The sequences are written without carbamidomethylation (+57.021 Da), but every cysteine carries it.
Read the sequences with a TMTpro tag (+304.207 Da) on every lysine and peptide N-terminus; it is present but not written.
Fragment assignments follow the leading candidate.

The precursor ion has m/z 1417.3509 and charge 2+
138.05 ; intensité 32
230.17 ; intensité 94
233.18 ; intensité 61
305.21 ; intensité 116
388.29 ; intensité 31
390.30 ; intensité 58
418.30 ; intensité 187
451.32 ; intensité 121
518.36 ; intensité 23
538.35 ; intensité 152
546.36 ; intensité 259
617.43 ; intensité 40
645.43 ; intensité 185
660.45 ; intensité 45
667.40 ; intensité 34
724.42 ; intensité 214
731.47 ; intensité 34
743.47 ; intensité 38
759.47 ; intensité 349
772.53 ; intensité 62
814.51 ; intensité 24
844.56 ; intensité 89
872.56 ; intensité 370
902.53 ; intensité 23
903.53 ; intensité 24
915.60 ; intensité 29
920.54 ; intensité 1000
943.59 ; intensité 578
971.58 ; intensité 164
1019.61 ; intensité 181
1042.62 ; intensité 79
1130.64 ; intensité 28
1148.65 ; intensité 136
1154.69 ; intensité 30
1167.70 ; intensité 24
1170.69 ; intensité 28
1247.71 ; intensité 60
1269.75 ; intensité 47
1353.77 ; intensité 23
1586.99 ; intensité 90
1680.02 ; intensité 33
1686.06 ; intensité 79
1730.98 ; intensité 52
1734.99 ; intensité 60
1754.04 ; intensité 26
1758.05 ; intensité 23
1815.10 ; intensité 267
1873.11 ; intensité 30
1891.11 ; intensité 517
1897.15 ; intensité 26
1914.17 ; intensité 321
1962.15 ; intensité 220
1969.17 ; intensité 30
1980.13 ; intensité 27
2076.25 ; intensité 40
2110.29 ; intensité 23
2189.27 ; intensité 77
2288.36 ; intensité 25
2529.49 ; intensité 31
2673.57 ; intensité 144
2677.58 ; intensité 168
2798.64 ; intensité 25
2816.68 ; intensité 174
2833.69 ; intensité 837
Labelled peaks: 305.21 is intact tag; 390.30 is a1; 418.30 is b1; 451.32 is y1; 518.36 is a2; 538.35 is y2; 546.36 is b2; 617.43 is a3; 645.43 is b3; 667.40 is y3; 724.42 is y4; 731.47 is a4; 743.47 is internal-PNKV; 759.47 is b4; 844.56 is a5; 872.56 is b5; 902.53 is y6-18; 903.53 is y6-18 M+1; 915.60 is a6; 920.54 is y6; 943.59 is b6; 971.58 is internal-PNKVEV; 1019.61 is y7; 1130.64 is y8-18; 1148.65 is y8; 1154.69 is b8; 1247.71 is y9; 1586.99 is b9; 1680.02 is y10; 1686.06 is b10; 1815.10 is b11; 1873.11 is y12-18; 1891.11 is y12; 1897.15 is b12-17; 1914.17 is b12; 1962.15 is y13; 2110.29 is b14; 2189.27 is y15; 2288.36 is y16; 2833.69 is precursor
Plausible peptides:
1) LQVNIAPNKVEVPVGESK (secure)
Chemical formula: C109[13C]21H220N26[15N]6O36 | Explained intensity: 84% | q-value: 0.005 | Protein match: Neural cell adhesion molecule 1 (NCAM1, A0A9F5MQT0) | Position in protein: 18-35 | Cleavage: one end was not made by the enzyme | Order not shown by the fragments: P7-N8, P13-V14

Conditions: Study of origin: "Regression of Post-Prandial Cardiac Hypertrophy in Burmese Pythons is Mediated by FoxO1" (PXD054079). The origin of the sample is Python bivittatus. Experimental condition: material: heart ventricle tissue; mixed: pooled feeding timepoints (TMT multiplex). The digest was prepared with trypsin. MS used: Q Exactive HF-X. The software merged each recognised isotope cluster into one peak at charge 1.